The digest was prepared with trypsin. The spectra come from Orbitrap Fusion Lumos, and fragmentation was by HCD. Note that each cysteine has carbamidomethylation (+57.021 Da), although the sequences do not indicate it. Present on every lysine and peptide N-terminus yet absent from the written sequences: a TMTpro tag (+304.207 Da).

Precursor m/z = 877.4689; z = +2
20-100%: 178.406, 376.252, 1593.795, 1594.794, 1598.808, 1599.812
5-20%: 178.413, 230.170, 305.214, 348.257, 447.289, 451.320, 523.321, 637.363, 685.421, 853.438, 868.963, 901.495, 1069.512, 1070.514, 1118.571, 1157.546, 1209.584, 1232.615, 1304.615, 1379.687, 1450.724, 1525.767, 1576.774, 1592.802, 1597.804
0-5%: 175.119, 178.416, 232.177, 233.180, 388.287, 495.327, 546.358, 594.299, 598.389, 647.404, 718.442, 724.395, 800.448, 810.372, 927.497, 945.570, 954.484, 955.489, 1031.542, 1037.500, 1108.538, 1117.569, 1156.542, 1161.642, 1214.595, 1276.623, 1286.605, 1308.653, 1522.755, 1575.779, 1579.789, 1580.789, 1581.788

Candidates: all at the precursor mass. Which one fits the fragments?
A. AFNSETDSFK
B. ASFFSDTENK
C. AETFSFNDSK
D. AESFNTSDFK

Candidate A. Matched b and y fragment ions: 14 for A, 2 for B, 2 for C and 8 for D.

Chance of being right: 99%
What each peak is: 305.214 is whole tag, 348.257 is a1, 376.252 is b1, 451.320 is y1, 495.327 is a2, 523.321 is b2, 598.389 is y2, 637.363 is b3, 685.421 is y3, 724.395 is b4, 800.448 is y4, 853.438 is b5, 901.495 is y5, 954.484 is b6, 1069.512 is b7, 1117.569 is y7, 1156.542 is b8, 1157.546 is b8 13C, 1214.595 is y8-NH3